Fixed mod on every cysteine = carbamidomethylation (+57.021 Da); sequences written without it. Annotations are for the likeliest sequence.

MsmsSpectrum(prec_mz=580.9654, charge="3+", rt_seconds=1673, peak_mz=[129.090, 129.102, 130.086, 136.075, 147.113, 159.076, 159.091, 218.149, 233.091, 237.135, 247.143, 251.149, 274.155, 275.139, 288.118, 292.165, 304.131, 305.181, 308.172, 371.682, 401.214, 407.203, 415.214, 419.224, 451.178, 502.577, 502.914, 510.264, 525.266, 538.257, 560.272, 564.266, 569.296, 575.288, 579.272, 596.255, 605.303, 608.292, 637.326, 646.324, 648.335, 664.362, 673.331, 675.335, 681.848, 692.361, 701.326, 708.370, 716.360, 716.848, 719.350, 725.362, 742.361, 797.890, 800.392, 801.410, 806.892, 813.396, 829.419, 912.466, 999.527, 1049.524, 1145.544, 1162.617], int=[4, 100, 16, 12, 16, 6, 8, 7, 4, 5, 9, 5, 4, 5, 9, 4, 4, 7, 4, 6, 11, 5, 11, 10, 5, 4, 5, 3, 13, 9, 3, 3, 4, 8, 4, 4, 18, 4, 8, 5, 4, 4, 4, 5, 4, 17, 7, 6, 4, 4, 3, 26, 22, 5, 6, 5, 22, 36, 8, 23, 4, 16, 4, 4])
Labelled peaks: 147.11 is y1 +K | 218.15 is y2 +A | 305.18 is y3 +S | 419.22 is y4 +N | 605.30 is y5 +W | 742.36 is y6 +H | 371.68 is y6^2 | 813.40 is y7 +A | 407.20 is y7^2 | 912.47 is y8 +V | 1049.52 is y9 +H | 525.27 is y9^2 | 1162.62 is y10 +L | 646.32 is y11^2 +E | 681.85 is y12^2 +A | 725.36 is y13^2 +S | 806.89 is y14^2 +Y | 292.17 is b2 +KY | 579.27 is b5 +SAE | 692.36 is b6 +L | 829.42 is b7 +H | 415.21 is b7^2 | 999.53 is b9 +VA | 797.89 is b14^2 | 129.10 is y1-18 | 130.09 is y1-17 | 401.21 is y4-18 | 637.33 is y11-18^2 | 673.33 is y12-17^2 | 716.36 is y13-18^2 | 716.85 is y13-17^2 | 274.16 is b2-18 | 275.14 is b2-17 | 675.34 is b6-17 | 664.36 is a6 | 575.29 is precursor-17^3 | 159.08 is SA internal | 237.14 is HV internal | 251.15 is LH internal | 288.12 is SAE internal | 308.17 is HVA internal | 451.18 is YSAE internal | 136.08 is immonium Y | 159.09 is immonium W
Sequence: KYSAELHVAHWNSAK
Estimated probability: 99%
Modified residues: none | Elemental formula: C79H117N23O22 | Backbone bonds with an ion: 14 of 14 | Organism: Homo sapiens | Neutral mass: 1739.874 Da

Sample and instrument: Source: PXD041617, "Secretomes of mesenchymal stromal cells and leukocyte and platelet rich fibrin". Source organism: Homo sapiens. The digestion used trypsin. Instrument: LTQ Orbitrap Elite (fragmentation by HCD).